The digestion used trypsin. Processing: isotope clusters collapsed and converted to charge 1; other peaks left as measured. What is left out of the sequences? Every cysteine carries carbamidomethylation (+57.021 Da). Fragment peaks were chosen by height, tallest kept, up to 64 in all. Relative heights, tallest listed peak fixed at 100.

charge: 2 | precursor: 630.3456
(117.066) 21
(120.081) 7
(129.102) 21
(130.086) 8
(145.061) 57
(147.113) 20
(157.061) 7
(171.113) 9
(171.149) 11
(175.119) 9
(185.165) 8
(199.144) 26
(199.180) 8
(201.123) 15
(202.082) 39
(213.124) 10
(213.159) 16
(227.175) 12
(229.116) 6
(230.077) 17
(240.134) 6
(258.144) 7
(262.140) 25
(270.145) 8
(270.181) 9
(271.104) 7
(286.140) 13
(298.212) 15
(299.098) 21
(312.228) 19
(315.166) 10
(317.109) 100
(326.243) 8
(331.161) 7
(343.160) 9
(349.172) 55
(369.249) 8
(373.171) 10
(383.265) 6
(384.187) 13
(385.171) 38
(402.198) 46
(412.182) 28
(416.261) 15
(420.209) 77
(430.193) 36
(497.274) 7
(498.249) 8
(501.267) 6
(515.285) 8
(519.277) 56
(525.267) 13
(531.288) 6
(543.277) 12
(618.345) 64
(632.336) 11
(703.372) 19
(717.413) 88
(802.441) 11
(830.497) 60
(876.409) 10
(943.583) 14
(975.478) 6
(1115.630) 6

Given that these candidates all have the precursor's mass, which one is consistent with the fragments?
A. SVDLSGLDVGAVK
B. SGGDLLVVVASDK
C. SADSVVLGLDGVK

Best fit: B
Count the b and y ions that match: 1 for A, 15 for B and 1 for C.

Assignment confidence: high, 99%
Peak assignments:
| m/z | ion |
|---|---|
| 147.11 | y1+ |
| 262.14 | y2+ |
| 349.17 | y3+ |
| 420.21 | y4+ |
| 519.28 | y5+ |
| 618.35 | y6+ |
| 717.41 | y7+ |
| 830.50 | y8+ |
| 943.58 | y9+ |
| 1115.63 | y11+ |
| 145.06 | b2+ |
| 202.08 | b3+ |
| 317.11 | b4+ |
| 430.19 | b5+ |
| 543.28 | b6+ |
| 129.10 | y1-H2O+ |
| 130.09 | y1-NH3+ |
| 331.16 | y3-H2O+ |
| 402.20 | y4-H2O+ |
| 501.27 | y5-H2O+ |
| 299.10 | b4-H2O+ |
| 412.18 | b5-H2O+ |
| 525.27 | b6-H2O+ |
| 117.07 | a2+ |
| 515.29 | a6+ |
| 171.11 | VA internal |
| 171.15 | VV-CO internal |
| 185.17 | LV-CO internal |
| 199.14 | VV internal |
| 199.18 | LL-CO internal |
| 201.12 | DL-CO internal |
| 213.16 | LV internal |
| 227.18 | LL internal |
| 229.12 | DL internal |
| 230.08 | GGD internal |
| 240.13 | VAS-H2O internal |
| 258.14 | VAS internal |
| 270.18 | VVA internal |
| 286.14 | GDL internal |
| 298.21 | VVV internal |
| 312.23 | LVV internal |
| 326.24 | LLV internal |
| 343.16 | GGDL internal |
| 369.25 | VVVA internal |
| 373.17 | VASD internal |